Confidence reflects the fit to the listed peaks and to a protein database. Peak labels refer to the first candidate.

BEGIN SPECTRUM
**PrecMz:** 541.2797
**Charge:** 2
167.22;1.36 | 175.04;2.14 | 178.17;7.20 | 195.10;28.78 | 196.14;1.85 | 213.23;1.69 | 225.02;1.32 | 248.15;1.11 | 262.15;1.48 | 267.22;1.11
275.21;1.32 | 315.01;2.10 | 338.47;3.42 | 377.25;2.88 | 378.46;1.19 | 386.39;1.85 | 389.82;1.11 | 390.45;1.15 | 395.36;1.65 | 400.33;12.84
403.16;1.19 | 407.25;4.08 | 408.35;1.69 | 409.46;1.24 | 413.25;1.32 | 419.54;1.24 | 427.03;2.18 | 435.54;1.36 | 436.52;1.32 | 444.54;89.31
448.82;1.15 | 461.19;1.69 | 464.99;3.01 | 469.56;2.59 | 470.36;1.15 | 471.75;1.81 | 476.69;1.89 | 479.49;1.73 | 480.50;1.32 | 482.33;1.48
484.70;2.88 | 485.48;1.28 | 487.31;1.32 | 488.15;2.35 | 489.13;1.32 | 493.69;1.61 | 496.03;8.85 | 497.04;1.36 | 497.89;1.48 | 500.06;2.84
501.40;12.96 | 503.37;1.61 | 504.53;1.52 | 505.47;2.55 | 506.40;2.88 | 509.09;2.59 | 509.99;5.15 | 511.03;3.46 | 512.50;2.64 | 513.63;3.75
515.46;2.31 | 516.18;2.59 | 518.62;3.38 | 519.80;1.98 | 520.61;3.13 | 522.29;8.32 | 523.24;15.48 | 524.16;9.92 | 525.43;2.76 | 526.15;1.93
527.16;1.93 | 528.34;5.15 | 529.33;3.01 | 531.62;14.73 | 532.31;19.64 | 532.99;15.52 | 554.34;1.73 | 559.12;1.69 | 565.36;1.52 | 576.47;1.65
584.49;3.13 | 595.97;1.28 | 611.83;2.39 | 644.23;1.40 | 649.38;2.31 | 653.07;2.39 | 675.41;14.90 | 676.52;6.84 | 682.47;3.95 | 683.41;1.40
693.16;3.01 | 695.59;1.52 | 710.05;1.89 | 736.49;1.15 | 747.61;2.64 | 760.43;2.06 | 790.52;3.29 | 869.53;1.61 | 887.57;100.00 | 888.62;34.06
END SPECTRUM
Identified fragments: 400.33 [y3 +PQR] | 528.34 [y4 +K] | 675.41 [y5 +F] | 790.52 [y6 +D] | 887.57 [y7 +P] | 444.54 [y7 2+] | 195.10 [b2 +GH] | 407.25 [b4 +PD] | 682.47 [b6 +FK] | 532.31 [precursor-H2O 2+] | 676.52 [y5 iso1] | 683.41 [b6 iso1] | 888.62 [y7 iso1]
Candidate: GHPDFKPQR
Match probability: 99%
Modified residues: none | Formula: C48H72N16O13 | Monoisotopic mass: 1080.5465 Da | Precursor error: -1.5 ppm | Matched intensity: 56% | Bonds covered: 5 of 8 | Measured neutral mass: 1080.545 Da | Residues whose order the peaks leave open: G1-H2, P7-R9

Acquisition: Organisms in this study: Bathymodiolus thermophilus and Bathymodiolus azoricus. Conditions of this sample: material: gill tissue. Proteolysis was carried out with trypsin. Fragments were measured at unit resolution, so match them within 0.5 m/z.